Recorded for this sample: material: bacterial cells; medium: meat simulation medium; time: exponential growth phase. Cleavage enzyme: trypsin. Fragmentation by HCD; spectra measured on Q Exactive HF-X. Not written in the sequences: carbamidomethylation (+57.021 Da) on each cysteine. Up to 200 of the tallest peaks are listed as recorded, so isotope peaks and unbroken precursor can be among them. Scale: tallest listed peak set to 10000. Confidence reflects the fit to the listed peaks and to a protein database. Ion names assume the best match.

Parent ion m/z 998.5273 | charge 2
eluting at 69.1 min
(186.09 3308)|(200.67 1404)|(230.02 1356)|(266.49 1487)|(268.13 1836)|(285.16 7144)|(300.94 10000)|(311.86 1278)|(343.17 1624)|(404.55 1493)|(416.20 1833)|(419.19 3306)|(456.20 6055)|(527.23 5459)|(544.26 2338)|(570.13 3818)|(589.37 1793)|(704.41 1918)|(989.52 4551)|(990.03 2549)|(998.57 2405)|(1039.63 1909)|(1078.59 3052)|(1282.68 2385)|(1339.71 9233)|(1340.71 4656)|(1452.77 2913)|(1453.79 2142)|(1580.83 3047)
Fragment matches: b2 at 186.09, b3-NH3 at 268.13, b3 at 285.16, b4 at 416.20, b5-NH3 at 456.20, b6-NH3 at 527.23, b6 at 544.26, y5 at 589.37, prec-H2O^2 at 989.52, prec-H2O^2 isotope at 990.03, y10 at 1078.59, y12 at 1282.68, y13 at 1339.71, y13 isotope at 1340.71
Best candidate: QGVMGAIGGFGGLFDLSELK, probability 0.90
Modifications: none; Error: +13.3 ppm; Bond coverage: 8 of 19; Protein: Phosphoribosylformylglycinamidine cyclo-ligase (purM, A0A1D2LE39); Position in protein: 33-52; Protein's organism: Brochothrix thermosphacta; Precursor neutral mass: 1995.040 Da